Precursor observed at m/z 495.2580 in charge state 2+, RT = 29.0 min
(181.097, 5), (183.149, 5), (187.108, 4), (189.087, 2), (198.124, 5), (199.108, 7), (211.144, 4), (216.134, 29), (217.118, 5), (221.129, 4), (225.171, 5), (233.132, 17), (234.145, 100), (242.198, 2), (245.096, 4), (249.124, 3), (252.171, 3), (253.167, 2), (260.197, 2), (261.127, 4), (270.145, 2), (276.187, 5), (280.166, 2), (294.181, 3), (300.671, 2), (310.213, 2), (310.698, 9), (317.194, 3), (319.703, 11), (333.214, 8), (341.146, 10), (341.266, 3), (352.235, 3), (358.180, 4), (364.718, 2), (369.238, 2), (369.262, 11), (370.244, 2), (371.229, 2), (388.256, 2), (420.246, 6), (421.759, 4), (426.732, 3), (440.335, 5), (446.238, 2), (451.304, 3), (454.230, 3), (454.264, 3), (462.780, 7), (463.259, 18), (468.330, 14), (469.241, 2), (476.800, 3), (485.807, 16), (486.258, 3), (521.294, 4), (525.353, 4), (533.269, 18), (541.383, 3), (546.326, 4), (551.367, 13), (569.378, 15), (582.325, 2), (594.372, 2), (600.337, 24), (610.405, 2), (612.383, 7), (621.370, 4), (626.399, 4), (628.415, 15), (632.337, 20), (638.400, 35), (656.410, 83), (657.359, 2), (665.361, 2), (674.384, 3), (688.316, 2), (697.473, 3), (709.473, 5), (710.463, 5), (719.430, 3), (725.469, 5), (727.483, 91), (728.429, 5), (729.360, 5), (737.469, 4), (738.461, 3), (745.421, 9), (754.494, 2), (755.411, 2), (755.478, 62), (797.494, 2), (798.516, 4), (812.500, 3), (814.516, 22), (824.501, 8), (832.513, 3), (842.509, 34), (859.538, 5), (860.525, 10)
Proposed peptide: M(+15.99)PLVSEAAR 90%
Mods: oxidation on M1
Chemical formula: C41H72N12O14S
Precursor error: +0.3 ppm
Share of listed intensity explained: 9%
Bond coverage: 5 of 8
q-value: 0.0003
Protein match: Peptidyl-prolyl cis-trans isomerase SurA (surA, Q8KAA2)
Protein positions: 185-193
Organism: Chlorobaculum tepidum
Measured neutral mass: 988.501 Da
Residues whose order the peaks leave open: M1-P2, A7-R9
Fragment ions: [(181.097, "b2-CH4SO"), (245.096, "b2"), (294.181, "b3-CH4SO"), (317.194, "y3"), (358.180, "b3"), (446.238, "y4"), (463.259, "prec-CH4SO^2"), (486.258, "prec-H2O^2"), (533.269, "y5"), (632.337, "y6"), (745.421, "y7")]
Another precursor seems to contribute: RIVVTSVSK (2+, m/z 494.81): y2 234.145, y3 333.214, b3 369.262, y4 420.246, b4 468.330, y5 521.294, b5 569.378, b6 656.410, y7 719.430, b7 755.478, y8 832.513, b8 842.509

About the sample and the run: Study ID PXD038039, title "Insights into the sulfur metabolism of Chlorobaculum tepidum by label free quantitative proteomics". Sample: Chlorobaculum tepidum TLS. Sample details: material: extracellular sulfur globules; time: 40 hours post incubation. Digestion protease: trypsin. Tandem mass spectra were obtained by HCD.